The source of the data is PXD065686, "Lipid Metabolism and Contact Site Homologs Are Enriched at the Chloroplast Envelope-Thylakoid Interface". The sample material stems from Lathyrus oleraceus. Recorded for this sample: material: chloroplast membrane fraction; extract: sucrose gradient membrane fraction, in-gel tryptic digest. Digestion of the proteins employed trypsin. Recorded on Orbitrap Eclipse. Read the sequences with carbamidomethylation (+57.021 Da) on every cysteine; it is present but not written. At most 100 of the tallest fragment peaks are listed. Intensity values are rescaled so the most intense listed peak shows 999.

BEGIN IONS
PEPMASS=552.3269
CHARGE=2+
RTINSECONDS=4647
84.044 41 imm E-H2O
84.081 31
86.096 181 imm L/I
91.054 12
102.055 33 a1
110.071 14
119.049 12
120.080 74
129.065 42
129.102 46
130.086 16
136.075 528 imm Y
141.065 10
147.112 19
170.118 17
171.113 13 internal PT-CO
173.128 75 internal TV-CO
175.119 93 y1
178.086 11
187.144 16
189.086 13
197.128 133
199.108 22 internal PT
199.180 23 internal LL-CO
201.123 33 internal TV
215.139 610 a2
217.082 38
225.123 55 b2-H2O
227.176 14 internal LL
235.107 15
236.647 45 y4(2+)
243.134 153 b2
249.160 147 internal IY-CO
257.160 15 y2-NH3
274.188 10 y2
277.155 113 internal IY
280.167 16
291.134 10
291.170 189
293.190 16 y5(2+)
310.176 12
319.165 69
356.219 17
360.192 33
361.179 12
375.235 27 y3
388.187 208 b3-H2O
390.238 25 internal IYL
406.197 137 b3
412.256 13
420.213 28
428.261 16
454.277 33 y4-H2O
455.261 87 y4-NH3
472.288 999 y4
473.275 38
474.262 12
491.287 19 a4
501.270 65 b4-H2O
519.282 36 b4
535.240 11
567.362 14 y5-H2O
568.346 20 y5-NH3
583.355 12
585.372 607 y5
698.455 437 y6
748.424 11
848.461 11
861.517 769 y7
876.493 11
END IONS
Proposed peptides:
1. EIYLLPTVR - 0.99
PTMs: none | Formula: C52H86N12O14 | Error: +0.5 ppm | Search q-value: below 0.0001 | Protein's organism: Pisum sativum